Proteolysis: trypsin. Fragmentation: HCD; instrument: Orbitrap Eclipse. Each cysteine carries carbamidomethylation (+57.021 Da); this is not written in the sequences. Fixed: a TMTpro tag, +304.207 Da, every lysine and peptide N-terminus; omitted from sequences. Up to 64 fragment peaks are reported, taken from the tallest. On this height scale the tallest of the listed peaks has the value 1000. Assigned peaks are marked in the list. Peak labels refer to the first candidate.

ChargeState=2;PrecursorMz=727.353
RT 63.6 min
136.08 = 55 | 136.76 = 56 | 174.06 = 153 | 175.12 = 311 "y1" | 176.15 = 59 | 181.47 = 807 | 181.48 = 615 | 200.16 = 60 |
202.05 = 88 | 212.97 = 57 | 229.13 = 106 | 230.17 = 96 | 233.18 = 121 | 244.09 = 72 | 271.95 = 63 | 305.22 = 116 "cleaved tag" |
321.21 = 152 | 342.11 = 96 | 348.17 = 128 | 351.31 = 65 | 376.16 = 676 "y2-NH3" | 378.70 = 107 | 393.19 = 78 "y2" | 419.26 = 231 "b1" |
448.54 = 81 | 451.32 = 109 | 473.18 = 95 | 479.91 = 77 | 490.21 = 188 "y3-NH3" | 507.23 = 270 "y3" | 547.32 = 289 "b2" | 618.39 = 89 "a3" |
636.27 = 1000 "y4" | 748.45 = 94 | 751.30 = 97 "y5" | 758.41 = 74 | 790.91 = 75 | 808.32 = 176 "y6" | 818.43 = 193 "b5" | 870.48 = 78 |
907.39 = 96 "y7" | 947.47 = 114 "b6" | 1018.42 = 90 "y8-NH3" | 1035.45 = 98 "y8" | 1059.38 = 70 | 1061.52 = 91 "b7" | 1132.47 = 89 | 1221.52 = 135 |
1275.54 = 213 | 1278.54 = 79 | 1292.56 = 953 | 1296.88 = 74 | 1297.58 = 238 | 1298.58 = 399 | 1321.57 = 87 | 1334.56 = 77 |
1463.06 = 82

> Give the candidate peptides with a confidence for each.
1. NQVGDENW[+31.9898]R - 0.90

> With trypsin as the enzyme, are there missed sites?
Zero missed sites.

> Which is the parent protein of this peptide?
Transportin-1 (TNPO1, Q92973, Homo sapiens), residues 870 to 878 (not unique: other genes encoding it, 1).

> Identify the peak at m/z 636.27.
The ion observed at m/z 636.27 is y4. It represents the last 4 residues (ENWR), charge 1+.